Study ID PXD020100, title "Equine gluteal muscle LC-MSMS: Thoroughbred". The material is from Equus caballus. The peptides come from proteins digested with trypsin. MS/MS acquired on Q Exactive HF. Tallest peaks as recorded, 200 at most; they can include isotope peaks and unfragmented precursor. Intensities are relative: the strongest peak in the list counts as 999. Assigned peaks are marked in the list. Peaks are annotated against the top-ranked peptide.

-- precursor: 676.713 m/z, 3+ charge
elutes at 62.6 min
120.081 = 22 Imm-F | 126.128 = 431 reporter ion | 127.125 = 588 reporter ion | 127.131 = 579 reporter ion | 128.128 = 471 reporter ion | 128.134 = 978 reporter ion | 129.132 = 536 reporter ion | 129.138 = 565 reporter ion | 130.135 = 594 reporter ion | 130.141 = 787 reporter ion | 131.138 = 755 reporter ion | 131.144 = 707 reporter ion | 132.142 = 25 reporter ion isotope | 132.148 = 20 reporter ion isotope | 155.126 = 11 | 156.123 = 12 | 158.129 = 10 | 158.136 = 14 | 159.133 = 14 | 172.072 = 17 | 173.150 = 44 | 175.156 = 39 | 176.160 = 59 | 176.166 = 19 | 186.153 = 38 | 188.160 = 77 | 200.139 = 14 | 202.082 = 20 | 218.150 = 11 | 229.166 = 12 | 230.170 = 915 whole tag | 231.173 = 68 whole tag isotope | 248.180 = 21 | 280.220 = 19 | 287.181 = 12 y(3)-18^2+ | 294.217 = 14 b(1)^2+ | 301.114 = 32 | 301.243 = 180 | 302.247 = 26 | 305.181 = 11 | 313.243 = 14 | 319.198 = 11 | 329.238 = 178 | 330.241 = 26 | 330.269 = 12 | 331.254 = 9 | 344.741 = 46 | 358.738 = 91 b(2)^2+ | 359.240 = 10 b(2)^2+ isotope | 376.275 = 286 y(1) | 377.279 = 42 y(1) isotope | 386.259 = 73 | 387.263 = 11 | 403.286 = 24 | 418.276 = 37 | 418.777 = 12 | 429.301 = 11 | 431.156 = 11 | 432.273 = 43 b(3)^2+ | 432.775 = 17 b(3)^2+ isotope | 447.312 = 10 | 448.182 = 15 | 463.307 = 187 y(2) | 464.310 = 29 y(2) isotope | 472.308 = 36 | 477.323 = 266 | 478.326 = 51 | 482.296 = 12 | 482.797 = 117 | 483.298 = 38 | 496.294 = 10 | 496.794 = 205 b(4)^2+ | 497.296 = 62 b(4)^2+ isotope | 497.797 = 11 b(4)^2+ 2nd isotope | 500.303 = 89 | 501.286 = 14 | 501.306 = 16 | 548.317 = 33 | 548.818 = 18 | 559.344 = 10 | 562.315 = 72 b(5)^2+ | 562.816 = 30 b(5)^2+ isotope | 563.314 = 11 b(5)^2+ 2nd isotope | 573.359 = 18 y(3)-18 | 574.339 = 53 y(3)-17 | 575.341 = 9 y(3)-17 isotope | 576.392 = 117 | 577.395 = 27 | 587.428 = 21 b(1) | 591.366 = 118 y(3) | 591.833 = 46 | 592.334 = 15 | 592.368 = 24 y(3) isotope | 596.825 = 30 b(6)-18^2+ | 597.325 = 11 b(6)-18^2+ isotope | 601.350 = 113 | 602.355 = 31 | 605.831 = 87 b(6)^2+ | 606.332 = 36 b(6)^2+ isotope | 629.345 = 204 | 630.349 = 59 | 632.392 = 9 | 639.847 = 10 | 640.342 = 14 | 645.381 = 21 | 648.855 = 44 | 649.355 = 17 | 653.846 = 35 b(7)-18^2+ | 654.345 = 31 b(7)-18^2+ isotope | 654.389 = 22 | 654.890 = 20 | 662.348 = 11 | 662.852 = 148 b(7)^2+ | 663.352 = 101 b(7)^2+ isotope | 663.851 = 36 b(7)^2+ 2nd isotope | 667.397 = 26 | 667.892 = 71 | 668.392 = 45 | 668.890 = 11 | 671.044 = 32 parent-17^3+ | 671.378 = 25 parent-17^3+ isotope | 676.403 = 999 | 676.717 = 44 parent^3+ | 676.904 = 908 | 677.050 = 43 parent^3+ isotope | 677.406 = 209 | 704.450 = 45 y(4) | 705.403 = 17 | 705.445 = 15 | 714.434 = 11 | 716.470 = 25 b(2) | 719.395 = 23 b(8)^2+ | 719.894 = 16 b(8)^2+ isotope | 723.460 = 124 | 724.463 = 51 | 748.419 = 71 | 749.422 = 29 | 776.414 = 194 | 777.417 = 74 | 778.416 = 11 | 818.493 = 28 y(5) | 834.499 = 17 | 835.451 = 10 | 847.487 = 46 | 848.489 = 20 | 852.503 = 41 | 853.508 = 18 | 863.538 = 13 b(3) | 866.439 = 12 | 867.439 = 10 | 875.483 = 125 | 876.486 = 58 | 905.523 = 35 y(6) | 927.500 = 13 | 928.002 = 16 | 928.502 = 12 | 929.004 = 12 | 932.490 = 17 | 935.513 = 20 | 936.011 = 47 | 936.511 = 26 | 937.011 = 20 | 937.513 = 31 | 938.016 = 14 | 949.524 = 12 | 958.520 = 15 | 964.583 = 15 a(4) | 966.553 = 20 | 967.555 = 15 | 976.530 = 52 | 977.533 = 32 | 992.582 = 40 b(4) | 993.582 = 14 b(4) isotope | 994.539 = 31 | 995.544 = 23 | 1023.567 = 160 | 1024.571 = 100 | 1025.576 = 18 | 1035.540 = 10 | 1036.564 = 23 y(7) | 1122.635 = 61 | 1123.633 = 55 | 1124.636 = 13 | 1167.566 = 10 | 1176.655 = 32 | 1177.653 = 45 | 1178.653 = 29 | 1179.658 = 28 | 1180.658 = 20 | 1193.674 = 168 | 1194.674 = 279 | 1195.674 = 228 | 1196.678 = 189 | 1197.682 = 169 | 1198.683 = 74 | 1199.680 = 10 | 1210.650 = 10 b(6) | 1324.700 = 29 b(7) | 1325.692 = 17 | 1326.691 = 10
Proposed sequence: (tmt)-K(tmt)EFEMSNLQSK(tmt)
Confidence: 0.99
Modified residues: a TMT 6/10/11-plex tag on the N-terminus, a TMT 6/10/11-plex tag on K1 and a TMT 6/10/11-plex tag on K11
Theoretical neutral mass: 2027.1330 Da
Explained intensity: 56%
Cleavages seen: 10 of 10
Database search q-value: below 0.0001
Protein match: Myosin-1 (MYH1, Q8MJV0)
Organism: Equus caballus
Measured neutral mass: 2027.117 Da
Order taken from the database: none
Further peaks fit a co-eluting peptide: (tmt)-VGNEFVTK(tmt)/2 at m/z 676.40, with b(2) 386.259, y(2) 477.323, b(3) 500.303, y(3) 576.392, b(4) 629.345, y(4) 723.460, b(5) 776.414, y(5) 852.503, b(6) 875.483, b(7) 976.530, y(7) 1023.567